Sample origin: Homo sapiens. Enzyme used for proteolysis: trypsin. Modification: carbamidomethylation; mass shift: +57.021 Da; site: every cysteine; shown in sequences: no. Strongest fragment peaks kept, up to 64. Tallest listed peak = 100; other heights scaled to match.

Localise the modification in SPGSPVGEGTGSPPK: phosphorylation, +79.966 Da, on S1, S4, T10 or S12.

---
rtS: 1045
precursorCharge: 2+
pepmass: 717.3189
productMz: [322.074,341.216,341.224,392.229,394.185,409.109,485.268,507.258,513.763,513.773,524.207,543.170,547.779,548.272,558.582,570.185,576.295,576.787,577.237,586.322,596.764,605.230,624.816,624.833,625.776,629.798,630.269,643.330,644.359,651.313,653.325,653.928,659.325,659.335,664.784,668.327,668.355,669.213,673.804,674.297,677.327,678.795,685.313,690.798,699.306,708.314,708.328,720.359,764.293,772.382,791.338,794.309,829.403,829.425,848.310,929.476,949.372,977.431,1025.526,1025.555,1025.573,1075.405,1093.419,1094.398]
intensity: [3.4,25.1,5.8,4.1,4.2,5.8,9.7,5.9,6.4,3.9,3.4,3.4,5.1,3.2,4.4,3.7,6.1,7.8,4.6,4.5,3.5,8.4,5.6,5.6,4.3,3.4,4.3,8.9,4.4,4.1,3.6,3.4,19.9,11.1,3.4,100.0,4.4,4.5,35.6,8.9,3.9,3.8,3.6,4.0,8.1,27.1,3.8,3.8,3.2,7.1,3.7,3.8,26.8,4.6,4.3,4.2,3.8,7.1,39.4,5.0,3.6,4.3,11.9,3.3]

The evidence from y12^2+ at 596.764 and y14^2+ at 673.804 fits S4 and not S1. Putting the modification on S4 matches y7 at 643.330, y9 at 829.403 and y11 at 1025.526; putting it on T10 does not. Compatible with y5 at 485.268, y9 at 829.403 and y11 at 1025.526: S4. Not compatible: S12. Answer: S4 (SPGS[Phospho]PVGEGTGSPPK).

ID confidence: 99%
Fragment assignments: 668.327 (p-98^2+), 1025.526 (y11), 673.804 (y14^2+), 708.314 (p-18^2+), 829.403 (y9), 341.216 (y3), 1093.419 (b12), 485.268 (y5), 643.330 (y7), 605.230 (b6), 772.382 (y8), 576.295 (y13-98^2+), 507.258 (b6-98), 409.109 (b4), 624.816 (y14-98^2+), 547.779 (y12-98^2+), 577.237 (a6), 586.322 (y6), 848.310 (b9), 1075.405 (b12-18), 949.372 (b10), 596.764 (y12^2+)